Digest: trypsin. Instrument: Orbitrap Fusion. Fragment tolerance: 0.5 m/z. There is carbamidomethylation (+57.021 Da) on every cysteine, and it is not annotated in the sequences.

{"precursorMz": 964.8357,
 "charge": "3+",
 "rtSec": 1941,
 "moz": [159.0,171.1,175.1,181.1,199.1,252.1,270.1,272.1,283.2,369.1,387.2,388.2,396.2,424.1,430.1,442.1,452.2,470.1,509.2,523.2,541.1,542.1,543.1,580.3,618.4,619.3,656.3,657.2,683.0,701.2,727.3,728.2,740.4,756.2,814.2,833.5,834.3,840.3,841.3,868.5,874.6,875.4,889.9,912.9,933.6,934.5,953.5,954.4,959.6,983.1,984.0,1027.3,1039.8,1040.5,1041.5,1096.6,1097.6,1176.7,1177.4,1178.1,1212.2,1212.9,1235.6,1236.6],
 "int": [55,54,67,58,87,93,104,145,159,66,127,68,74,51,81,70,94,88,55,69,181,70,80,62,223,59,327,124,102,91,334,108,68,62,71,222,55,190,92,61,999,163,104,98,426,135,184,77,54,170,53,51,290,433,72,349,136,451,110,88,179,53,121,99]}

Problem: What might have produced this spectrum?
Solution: VGDPTACINVSIWDEPGKLIAPGDIVR
P(correct): 99%
Other contenders: none found

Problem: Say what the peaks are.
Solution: [(159.0, "Imm-W"), (175.1, "y1"), (252.1, "y4 2+"), (272.1, "b3"), (387.2, "y3"), (442.1, "a5"), (452.2, "b5-H2O"), (470.1, "b5"), (523.2, "b6-H2O"), (541.1, "b6"), (542.1, "b6 iso1"), (618.4, "y12 2+"), (656.3, "y6"), (657.2, "y6 iso1"), (683.0, "y13 2+"), (701.2, "b7"), (727.3, "y7"), (728.2, "y7 iso1"), (740.4, "y14 2+"), (814.2, "b8"), (833.5, "y15 2+"), (840.3, "y8"), (841.3, "y8 iso1"), (874.6, "y24 3+"), (889.9, "y16 2+"), (912.9, "y25 3+"), (933.6, "y17 2+"), (953.5, "y9"), (954.4, "y9 iso1"), (983.1, "y18 2+"), (1027.3, "b10"), (1040.5, "y19 2+"), (1096.6, "y20 2+"), (1176.7, "y21 2+"), (1212.2, "y22 2+"), (1235.6, "y12"), (1236.6, "y12 iso1")]

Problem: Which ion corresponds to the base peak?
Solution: The peak at m/z 874.6 is assigned to y24 3+, which represents the last 24 residues (PTACINVSIWDEPGKLIAPGDIVR), charge 3+.

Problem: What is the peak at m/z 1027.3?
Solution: m/z 1027.3, ion b10, the first 10 residues (VGDPTACINV), charge 1+.

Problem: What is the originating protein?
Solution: SOSS complex subunit B homolog (CG5181, Q9VM17, Drosophila melanogaster), residues 45 to 71.

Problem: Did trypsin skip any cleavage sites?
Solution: Yes, 1; the enzyme did not cut after K18.